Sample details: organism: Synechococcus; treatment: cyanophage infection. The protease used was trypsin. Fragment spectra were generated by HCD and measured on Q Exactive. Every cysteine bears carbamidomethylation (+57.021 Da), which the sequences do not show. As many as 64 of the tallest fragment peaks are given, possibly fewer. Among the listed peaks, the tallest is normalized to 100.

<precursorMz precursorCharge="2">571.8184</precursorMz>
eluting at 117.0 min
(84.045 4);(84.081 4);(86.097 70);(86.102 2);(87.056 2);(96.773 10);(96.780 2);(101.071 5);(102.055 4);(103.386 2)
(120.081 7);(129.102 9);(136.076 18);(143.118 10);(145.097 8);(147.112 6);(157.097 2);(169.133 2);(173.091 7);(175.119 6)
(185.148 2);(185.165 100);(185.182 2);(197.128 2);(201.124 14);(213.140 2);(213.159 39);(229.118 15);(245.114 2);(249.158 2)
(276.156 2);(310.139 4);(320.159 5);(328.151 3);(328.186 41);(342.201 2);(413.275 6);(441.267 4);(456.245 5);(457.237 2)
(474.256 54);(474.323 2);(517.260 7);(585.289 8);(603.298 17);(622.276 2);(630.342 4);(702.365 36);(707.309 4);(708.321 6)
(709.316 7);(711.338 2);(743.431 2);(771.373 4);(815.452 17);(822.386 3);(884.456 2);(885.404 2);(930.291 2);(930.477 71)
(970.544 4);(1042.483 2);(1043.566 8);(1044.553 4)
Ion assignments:
imm E-H2O: 84.045
imm K-NH3: 84.081
imm L/I: 86.097
imm E: 102.055
y1-H2O: 129.102
y1: 147.112
a2: 185.165
internal LD-CO: 201.124
b2: 213.159
internal LD: 229.118
y2: 276.156
internal EPT-H2O: 310.139
internal EPT: 328.151
b3: 328.186
internal LDI: 342.201
a4: 413.275
b4: 441.267
y4-H2O: 456.245
y4: 474.256
y5-H2O: 585.289
y5: 603.298
y6: 702.365
y7: 815.452
y8: 930.477
y9: 1043.566
Rank 1: VLDIVEPTEK
How sure: almost certain, 99%
PTMs: none
Molecular formula: C51H87N11O18
Error: -0.7 ppm
Intensity explained: 77%
Backbone bonds with an ion: 8 of 9
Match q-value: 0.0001
Neutral mass: 1141.622 Da